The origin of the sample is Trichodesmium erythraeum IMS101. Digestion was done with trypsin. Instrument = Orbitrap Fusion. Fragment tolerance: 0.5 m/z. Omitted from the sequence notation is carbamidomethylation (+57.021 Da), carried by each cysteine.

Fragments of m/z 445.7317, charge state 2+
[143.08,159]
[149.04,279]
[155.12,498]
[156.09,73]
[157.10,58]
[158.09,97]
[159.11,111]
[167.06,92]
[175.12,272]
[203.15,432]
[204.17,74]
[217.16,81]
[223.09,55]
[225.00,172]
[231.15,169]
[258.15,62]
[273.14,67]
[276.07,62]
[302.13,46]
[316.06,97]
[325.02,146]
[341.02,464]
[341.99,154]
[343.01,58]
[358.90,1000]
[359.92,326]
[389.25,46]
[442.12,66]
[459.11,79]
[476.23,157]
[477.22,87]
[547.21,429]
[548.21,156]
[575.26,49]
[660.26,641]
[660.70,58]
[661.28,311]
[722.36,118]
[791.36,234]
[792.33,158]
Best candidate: VMLAWDR, probability 99%
Mods: none
Elemental formula: C40H63N11O10S
Share of listed intensity explained: 38%
Organism: Trichodesmium erythraeum
Order not fixed by the main ion series: W5-D6
Annotated peaks: y1-NH3 at 158.09, Imm-W at 159.11, y1 at 175.12, a2 at 203.15, b2 at 231.15, y2-NH3 at 273.14, a3 at 316.06, y3-NH3 at 459.11, y3 at 476.23, y4 at 547.21, y4 isotope at 548.21, y5 at 660.26, y6 at 791.36